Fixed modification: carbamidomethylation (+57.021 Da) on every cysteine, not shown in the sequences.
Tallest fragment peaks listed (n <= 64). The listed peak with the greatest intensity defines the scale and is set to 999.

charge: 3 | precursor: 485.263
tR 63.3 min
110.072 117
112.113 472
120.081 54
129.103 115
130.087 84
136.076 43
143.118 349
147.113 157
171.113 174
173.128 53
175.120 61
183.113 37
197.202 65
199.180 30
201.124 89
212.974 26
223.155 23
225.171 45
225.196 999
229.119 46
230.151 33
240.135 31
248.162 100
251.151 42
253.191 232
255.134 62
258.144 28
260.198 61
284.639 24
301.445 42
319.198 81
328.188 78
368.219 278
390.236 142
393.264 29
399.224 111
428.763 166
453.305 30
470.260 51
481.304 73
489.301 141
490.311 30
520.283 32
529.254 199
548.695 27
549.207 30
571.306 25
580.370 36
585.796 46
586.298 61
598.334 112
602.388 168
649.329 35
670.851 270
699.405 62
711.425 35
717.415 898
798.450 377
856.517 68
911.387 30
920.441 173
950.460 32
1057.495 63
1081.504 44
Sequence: IGILHGDVEEMLK (prob. 99%)
Modified residues: none
Formula: C64H108N16O20S
Monoisotopic mass: 1452.7647 Da
Matched intensity: 25%
From protein: Xaa-Pro dipeptidase (pepd, Q7SXT5)
Protein positions: 345-357
Organism: Danio rerio
Neutral mass: 1452.767 Da
Order not fixed by the main ion series: G6-V8, E10-M11
Labelled peaks:
110.072 117 (immonium H)
112.113 472 (?)
120.081 54 (?)
129.103 115 (y_1-H2O)
130.087 84 (y_1-NH3)
136.076 43 (?)
143.118 349 (a_2)
147.113 157 (y_1)
171.113 174 (b_2)
173.128 53 (?)
175.120 61 (?)
183.113 37 (?)
197.202 65 (?)
199.180 30 (?)
201.124 89 (?)
212.974 26 (?)
223.155 23 (?)
225.171 45 (?)
225.196 999 (?)
229.119 46 (?)
230.151 33 (?)
240.135 31 (?)
248.162 100 (?)
251.151 42 (?)
253.191 232 (?)
255.134 62 (?)
258.144 28 (?)
260.198 61 (y_2)
284.639 24 (?)
301.445 42 (?)
319.198 81 (?)
328.188 78 (?)
368.219 278 (?)
390.236 142 (?)
393.264 29 (?)
399.224 111 (?)
428.763 166 (?)
453.305 30 (?)
470.260 51 (?)
481.304 73 (?)
489.301 141 (?)
490.311 30 (?)
520.283 32 (y_4)
529.254 199 (y_9^2)
548.695 27 (?)
549.207 30 (?)
571.306 25 (?)
580.370 36 (?)
585.796 46 (y_10^2)
586.298 61 (y_10^2 13C)
598.334 112 (?)
602.388 168 (?)
649.329 35 (y_5)
670.851 270 (y_12^2)
699.405 62 (?)
711.425 35 (?)
717.415 898 (?)
798.450 377 (?)
856.517 68 (?)
911.387 30 (?)
920.441 173 (y_8)
950.460 32 (?)
1057.495 63 (y_9)
1081.504 44 (?)

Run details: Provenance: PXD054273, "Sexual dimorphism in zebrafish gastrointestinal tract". Sample source (organism): Danio rerio. Sample conditions: material: gastrointestinal tract. Digested with trypsin. Mass spectrometer Q Exactive HF, fragmentation HCD.